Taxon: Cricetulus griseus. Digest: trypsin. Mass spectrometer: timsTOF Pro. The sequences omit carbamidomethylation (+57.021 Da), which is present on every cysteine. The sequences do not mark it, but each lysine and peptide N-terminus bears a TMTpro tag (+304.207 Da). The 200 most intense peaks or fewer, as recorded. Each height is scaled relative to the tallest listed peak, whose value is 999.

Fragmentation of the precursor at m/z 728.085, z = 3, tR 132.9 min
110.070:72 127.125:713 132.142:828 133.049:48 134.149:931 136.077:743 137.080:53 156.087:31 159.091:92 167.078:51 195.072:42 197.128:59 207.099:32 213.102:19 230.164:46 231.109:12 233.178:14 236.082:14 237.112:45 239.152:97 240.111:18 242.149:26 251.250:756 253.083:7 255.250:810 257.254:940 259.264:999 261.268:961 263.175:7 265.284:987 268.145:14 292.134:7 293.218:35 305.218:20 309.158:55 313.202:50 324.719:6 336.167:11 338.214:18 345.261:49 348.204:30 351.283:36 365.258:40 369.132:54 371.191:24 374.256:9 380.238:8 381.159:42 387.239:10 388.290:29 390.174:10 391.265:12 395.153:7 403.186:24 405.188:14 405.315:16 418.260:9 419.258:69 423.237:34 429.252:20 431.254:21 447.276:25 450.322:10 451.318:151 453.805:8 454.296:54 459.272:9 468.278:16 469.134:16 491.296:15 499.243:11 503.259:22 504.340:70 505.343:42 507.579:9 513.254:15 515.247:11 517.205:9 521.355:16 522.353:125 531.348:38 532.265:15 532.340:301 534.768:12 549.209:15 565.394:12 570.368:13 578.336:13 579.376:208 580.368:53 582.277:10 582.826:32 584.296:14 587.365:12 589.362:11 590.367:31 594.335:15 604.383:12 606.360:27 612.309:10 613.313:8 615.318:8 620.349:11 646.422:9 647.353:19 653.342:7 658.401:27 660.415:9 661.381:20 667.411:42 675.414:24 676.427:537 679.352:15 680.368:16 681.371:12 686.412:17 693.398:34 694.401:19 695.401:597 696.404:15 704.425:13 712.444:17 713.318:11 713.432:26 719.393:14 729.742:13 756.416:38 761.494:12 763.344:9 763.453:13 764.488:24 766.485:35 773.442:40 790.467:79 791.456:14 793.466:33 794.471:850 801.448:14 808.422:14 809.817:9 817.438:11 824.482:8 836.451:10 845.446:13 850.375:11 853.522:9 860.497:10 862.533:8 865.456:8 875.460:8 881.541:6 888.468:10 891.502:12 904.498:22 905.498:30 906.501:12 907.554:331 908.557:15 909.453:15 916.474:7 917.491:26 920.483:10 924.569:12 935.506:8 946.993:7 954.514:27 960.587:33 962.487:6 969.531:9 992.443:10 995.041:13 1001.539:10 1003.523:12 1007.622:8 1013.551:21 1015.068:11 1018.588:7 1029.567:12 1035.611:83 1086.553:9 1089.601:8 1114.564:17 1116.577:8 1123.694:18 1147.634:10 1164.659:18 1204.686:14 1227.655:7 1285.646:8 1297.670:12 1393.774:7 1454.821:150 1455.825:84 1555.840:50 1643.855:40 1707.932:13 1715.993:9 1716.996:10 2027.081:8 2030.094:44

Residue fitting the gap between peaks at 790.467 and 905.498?
The peaks are 115.031 apart, matching aspartate (D) with residue mass 115.027.

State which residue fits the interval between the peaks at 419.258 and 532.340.
The residue mass of leucine or isoleucine (L/I) is 113.084, which matches the gap of 113.082.

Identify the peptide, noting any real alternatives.
1) NIYVLQELDNPGAK: 0.99

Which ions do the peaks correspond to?
- tag reporter, 134.149
- b4, 794.471
- tag reporter, 132.142
- imm(Y), 136.077
- tag reporter, 127.125
- b3, 695.401
- y4, 676.427
- b5, 907.554
- b2, 532.340
- y3, 579.376
- y1, 451.318
- y2, 522.353
- b6, 1035.611
- y5, 790.467
- a2, 504.340
- b1, 419.258
- imm(Y) iso1, 137.080
- a3, 667.411
- a2 iso1, 505.343
- b12-NH3, 1643.855
- y5-NH3, 773.442
- y6, 905.498
- internal LQE, 371.191
- b7, 1164.659
- b3 iso1, 696.404
- b5 iso1, 908.557
- y6 iso1, 906.501
- a1, 391.265
- y12-NH3++, 817.438
- y8, 1147.634
- y6-NH3, 888.468
- a6, 1007.622
- y7, 1018.588

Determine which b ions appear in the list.
b1, b2, b3, b4, b5, b6 and b7.

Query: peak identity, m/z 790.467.
For m/z 790.467, the assignment is y5: the last 5 residues (NPGAK), charge 1+.

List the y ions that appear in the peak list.
y1, y2, y3, y4, y5, y6, y7 and y8.

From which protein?
X-ray repair cross-complementing protein 6 (Xrcc6, A0A9J7FI19), residues 99 to 112 (other genes whose proteins hold it: 3).